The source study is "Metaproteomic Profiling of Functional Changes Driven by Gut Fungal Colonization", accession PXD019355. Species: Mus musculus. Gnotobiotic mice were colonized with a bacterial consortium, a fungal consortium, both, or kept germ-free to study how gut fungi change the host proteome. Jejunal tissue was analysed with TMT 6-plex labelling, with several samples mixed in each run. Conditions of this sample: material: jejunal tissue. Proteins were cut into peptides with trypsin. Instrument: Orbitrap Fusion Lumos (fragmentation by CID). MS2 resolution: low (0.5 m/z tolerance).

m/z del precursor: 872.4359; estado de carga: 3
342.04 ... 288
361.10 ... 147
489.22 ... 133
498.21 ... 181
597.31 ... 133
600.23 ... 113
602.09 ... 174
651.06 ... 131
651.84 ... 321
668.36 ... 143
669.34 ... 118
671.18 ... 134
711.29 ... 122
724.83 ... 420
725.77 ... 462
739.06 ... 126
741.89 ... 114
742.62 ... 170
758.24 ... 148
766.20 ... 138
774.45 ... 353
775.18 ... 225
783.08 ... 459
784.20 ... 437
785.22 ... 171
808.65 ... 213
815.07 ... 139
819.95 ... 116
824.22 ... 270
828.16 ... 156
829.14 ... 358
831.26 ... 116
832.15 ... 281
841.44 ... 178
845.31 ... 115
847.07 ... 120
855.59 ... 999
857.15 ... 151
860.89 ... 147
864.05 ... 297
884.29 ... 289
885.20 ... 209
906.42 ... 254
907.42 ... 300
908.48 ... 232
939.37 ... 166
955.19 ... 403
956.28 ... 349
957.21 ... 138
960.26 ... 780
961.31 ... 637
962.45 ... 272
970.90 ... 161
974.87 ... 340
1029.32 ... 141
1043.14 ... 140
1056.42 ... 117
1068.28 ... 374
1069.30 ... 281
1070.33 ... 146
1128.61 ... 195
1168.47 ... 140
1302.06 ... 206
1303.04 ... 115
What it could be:
#1 (tmt)-MLQNDEPEDFVIATGEVHSVR | 0.99
Formula: C110[13C]4H180N29[15N]O38S; Monoisotopic mass: 2614.2900 Da; Error: -1.6 ppm; Matched intensity: 29%; Backbone bonds with an ion: 9 of 20; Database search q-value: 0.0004; Protein match: GDP-mannose 4,6 dehydratase (Gmds, Q8K0C9); Protein positions: 262-282; Taxon: Mus musculus
Labelled peaks: 498.21 -> y4+; 783.08 -> y7+ +GEV; 884.29 -> y8+ +T; 955.19 -> y9+ +A; 1068.28 -> y10+ +I; 828.16 -> y15++; 602.09 -> b3+ +(tmt)-MLQ; 831.26 -> b5+ +ND; 960.26 -> b6+ +E; 724.83 -> b10++; 774.45 -> b11++ +V; 1029.32 -> a7+; 361.10 -> y3+ or b1+; 885.20 -> y8+ M+1; 1069.30 -> y10+ M+1